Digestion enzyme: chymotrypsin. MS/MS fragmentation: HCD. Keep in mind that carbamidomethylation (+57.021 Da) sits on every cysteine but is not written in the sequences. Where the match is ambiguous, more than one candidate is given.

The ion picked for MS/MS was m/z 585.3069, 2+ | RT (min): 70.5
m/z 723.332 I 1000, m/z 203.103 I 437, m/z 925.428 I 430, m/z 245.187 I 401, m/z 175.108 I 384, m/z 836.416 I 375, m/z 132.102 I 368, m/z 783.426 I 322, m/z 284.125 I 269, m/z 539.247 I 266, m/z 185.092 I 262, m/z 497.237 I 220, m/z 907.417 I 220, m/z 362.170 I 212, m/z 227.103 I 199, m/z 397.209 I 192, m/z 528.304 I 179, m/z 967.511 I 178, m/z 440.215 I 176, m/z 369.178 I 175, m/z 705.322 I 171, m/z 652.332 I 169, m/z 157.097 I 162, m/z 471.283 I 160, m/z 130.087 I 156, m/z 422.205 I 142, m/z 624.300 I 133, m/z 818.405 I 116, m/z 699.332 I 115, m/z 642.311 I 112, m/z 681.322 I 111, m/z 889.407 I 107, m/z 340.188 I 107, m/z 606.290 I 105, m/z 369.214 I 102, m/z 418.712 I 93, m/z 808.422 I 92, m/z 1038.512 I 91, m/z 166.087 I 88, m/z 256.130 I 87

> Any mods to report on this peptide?
The answer is no.

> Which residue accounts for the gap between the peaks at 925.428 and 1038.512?
The observed gap, 113.084, agrees with the residue mass of leucine or isoleucine (L/I), 113.084.

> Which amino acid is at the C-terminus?
It is leucine or isoleucine (L/I).

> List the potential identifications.
TTPSPSAGPELL [99%]

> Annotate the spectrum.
{"y1": 132.102, "a2": 175.108, "b2-H2O": 185.092, "b2": 203.103, "int PE": 227.103, "y2": 245.187, "int PSA": 256.130, "int GPE": 284.125, "int PEL": 340.188, "b4-H2O": 369.178, "int GPEL": 397.209, "int PSPSA": 440.215, "y4": 471.283, "int PSPSAG": 497.237, "y5": 528.304, "int PSAGPE": 539.247, "b7-H2O": 624.300, "b7": 642.311, "b8-H2O": 681.322, "b8": 699.332, "y8": 783.426, "b10-H2O": 907.417, "b10": 925.428, "y10": 967.511, "b11": 1038.512}